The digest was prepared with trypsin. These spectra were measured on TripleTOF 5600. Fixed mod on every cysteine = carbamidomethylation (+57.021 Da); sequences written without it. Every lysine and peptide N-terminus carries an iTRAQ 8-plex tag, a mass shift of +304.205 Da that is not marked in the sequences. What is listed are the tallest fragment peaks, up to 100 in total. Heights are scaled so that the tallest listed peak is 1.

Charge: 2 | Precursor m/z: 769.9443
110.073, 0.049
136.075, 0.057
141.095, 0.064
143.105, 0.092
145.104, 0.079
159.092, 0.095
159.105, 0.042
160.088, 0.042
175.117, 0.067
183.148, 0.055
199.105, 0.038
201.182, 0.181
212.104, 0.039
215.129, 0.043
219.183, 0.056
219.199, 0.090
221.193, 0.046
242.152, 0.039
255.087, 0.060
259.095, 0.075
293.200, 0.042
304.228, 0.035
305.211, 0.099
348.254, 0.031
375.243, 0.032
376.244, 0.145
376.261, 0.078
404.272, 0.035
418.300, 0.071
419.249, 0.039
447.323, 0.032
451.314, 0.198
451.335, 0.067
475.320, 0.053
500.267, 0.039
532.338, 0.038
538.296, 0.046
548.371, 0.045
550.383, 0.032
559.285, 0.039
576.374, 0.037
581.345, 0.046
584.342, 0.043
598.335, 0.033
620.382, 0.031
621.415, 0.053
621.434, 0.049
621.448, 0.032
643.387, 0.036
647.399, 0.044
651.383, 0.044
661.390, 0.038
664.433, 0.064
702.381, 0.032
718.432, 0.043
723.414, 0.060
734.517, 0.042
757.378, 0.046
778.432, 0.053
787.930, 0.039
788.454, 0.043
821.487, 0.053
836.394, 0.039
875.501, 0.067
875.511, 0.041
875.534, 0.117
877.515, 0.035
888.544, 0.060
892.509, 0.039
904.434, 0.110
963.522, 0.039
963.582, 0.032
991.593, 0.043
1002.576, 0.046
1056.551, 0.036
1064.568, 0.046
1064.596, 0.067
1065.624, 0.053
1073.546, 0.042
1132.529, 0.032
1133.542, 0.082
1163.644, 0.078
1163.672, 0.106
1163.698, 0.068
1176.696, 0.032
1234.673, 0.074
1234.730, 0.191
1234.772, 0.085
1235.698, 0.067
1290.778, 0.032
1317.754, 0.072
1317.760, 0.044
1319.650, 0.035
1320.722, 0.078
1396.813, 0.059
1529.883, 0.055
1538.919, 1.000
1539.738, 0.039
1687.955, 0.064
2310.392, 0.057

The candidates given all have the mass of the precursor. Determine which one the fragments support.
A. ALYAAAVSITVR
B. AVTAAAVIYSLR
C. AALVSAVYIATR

B, namely AVTAAAVIYSLR.

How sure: 0.99
Peak assignments: prec 1538.919, b1 376.244, y11 1163.672, cleaved tag 305.211, y1 175.117, y10 1064.596, y8-NH3 875.501, b7 888.544, imm(Y) 136.075, y7 821.487, b2 475.320, y4 538.296, a3 548.371, y5 651.383, b4 647.399, b5 718.432, y8 892.509, b3 576.374, a2 447.323, a1 348.254